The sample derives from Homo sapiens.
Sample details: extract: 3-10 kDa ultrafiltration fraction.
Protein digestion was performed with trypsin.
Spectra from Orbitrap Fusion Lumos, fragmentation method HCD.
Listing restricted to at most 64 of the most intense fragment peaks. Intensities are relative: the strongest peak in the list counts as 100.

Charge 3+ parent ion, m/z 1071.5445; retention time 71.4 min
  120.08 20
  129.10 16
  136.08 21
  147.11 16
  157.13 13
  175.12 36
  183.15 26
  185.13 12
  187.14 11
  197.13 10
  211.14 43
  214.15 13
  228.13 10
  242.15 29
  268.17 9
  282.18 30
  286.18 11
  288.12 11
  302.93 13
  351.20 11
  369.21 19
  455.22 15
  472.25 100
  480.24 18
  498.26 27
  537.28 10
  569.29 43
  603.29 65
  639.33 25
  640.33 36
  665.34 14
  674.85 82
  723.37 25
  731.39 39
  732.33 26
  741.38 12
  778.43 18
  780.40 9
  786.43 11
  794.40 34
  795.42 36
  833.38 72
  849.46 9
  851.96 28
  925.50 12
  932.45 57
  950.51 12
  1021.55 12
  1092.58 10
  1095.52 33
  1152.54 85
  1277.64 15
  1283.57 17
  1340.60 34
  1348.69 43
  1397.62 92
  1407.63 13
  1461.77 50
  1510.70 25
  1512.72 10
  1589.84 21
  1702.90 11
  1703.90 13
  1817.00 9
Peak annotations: 175.12 is y1; 472.25 is y4; 603.29 is y5; 732.33 is y6; 833.38 is y7; 932.45 is y8; 1095.52 is y9; 1152.54 is y10; 1283.57 is y11; 1340.60 is y12; 1397.62 is y13; 1510.70 is y14; 211.14 is b2; 282.18 is b3; 369.21 is b4; 498.26 is b5; 569.29 is b6; 640.33 is b7; 741.38 is b8; 925.50 is b10; 1277.64 is b13; 639.33 is b13 2+; 1348.69 is b14; 674.85 is b14 2+; 1461.77 is b15; 731.39 is b15 2+; 1589.84 is b16; 795.42 is b16 2+; 1702.90 is b17; 851.96 is b17 2+; 455.22 is y4-NH3; 351.20 is b4-H2O; 480.24 is b5-H2O; 723.37 is b8-H2O; 794.40 is b9-H2O; 183.15 is a2; 157.13 is internal AI-CO; 185.13 is internal AI; 214.15 is internal IQ-CO; 228.13 is internal LGG; 242.15 is internal IQ; 268.17 is internal TAI-H2O; 286.18 is internal TAI; 288.12 is internal ASE; 136.08 is immonium Y; 1703.90 is b17 isotope
Match: (+26)-LAASEAATAISHQAIQILGGMGYVTEMPAER - 0.85; other - 0.15
Mods: an acetaldehyde adduct on the N-terminus | Matched intensity: 87% | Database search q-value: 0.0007 | Protein: Short-chain specific acyl-CoA dehydrogenase, mitochondrial (ACADS, P16219) | Measured neutral mass: 3211.612 Da | Residues the ladder does not order: L1-A2, A9-I10, S11-Q13, P28-E30